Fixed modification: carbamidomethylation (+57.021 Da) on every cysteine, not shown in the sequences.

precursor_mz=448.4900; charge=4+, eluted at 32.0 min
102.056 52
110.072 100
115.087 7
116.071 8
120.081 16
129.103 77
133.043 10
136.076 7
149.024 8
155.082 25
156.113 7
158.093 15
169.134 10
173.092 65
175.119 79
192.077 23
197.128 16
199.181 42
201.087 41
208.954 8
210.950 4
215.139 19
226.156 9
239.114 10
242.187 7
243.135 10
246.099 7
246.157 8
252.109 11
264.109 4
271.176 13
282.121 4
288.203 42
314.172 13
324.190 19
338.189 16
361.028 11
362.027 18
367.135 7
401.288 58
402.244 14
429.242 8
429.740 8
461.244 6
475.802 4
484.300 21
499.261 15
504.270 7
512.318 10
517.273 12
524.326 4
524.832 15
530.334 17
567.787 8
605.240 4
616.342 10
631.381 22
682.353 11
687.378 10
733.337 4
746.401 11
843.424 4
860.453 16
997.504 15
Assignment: AELIKTHHNDTELIR selected as M+1 [90%]
Bond coverage: 12 of 14; Species: Homo sapiens; Neutral mass: 1789.931 Da (M+1 peak); Stretches of unproven order: A1-E2, K5-T6
Fragment annotation: 102.056 [Imm-E] | 110.072 [Imm-H] | 158.093 [y1-NH3] | 173.092 [a2] | 175.119 [y1] | 201.087 [b2] | 215.139 [EL-CO internal] | 239.114 [TH internal] | 242.187 [IK internal] | 243.135 [EL internal] | 252.109 [HN internal] | 271.176 [y2-NH3] | 288.203 [y2] | 314.172 [b3] | 367.135 [HND internal] | 401.288 [y3] | 499.261 [y8^2] | 504.270 [KTHH internal] | 512.318 [y4-H2O] | 530.334 [y4] | 567.787 [y9^2] | 631.381 [y5] | 682.353 [y11^2] | 746.401 [y6] | 843.424 [y7-NH3] | 860.453 [y7] | 997.504 [y8]

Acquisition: Sample: Homo sapiens. The protease here was trypsin. Spectra were acquired by HCD fragmentation.